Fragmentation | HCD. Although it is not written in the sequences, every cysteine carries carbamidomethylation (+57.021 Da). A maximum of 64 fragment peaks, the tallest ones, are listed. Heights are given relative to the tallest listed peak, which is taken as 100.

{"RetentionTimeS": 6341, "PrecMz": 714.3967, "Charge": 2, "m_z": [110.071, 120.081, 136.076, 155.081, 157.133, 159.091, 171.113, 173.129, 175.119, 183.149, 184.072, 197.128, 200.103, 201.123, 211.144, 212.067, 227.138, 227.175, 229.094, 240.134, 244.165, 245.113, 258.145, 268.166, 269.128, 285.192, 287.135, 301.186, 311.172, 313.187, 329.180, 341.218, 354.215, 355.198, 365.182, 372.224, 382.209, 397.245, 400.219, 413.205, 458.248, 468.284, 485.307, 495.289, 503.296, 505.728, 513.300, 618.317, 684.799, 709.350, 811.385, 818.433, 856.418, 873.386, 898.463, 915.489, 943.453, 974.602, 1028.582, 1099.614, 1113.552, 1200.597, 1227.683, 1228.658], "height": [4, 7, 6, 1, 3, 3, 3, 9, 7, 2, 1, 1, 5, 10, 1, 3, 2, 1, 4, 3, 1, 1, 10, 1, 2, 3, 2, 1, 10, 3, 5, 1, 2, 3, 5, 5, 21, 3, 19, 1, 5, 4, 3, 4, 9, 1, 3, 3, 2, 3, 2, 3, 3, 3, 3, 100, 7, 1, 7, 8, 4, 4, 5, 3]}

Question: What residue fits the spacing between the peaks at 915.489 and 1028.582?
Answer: The distance between the peaks is 113.093, which fits the residue mass of leucine or isoleucine (L/I), 113.084.

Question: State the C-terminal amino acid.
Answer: Arginine (R)

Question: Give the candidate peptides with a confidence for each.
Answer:
#1 SLGAAIPTVDLQSR (0.99)

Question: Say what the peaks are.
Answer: y8 (915.489), b5-18 (382.209), b5 (400.219), b4-18 (311.172), b2 (201.123), b3 (258.145), a2 (173.129), y4 (503.296), y10 (1099.614), y1 (175.119), y9 (1028.582), internal-GAA (200.103), a5 (372.224), b4 (329.180), y8(2+) (458.248), y12 (1227.683), b6-18 (495.289), a6 (485.307), internal-LGAA (313.187), y5 (618.317), y8-17 (898.463), b6 (513.300), internal-LG (171.113), b3-18 (240.134), y7 (818.433), internal-IP-28 (183.149), a4 (301.186), internal-IP (211.144), internal-PTVD (413.205)